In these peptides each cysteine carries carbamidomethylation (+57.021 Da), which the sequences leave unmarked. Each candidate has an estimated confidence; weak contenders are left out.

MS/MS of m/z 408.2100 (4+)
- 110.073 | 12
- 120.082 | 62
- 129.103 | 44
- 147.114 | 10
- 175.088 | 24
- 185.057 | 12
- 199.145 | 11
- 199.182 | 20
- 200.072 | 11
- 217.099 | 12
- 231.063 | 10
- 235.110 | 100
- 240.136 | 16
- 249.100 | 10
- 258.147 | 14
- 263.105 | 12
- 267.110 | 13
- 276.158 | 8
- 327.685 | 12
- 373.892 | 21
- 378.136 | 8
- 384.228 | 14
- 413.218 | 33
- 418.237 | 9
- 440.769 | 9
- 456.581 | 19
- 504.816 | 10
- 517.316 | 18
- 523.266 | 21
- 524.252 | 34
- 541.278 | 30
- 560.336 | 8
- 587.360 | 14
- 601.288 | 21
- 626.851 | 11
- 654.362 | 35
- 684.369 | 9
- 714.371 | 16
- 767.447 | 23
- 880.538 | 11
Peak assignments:
147.114: y1
276.158: y2
413.218: y3
541.278: y4
654.362: y5
327.685: y5(2+)
767.447: y6
384.228: y6(2+)
880.538: y7
440.769: y7(2+)
504.816: y8(2+)
626.851: y10(2+)
418.237: y10(3+)
684.369: y11(2+)
456.581: y11(3+)
263.105: b2
378.136: b3
129.103: y1-18
258.147: y2-18
523.266: y4-18
524.252: y4-17
560.336: y9-18(2+)
235.110: a2
231.063: int. DD
267.110: int. HQ[+0.9840]
110.073: imm H
120.082: imm F
Leading candidate: DFDDEKILIQHQ[+0.9840]K (0.99)
Elemental formula: C72H112N18O25
Calculated mass: 1628.8046 Da
Explained intensity: 74%

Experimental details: Taxon: Homo sapiens. Proteolysis: trypsin. Fragmentation | HCD.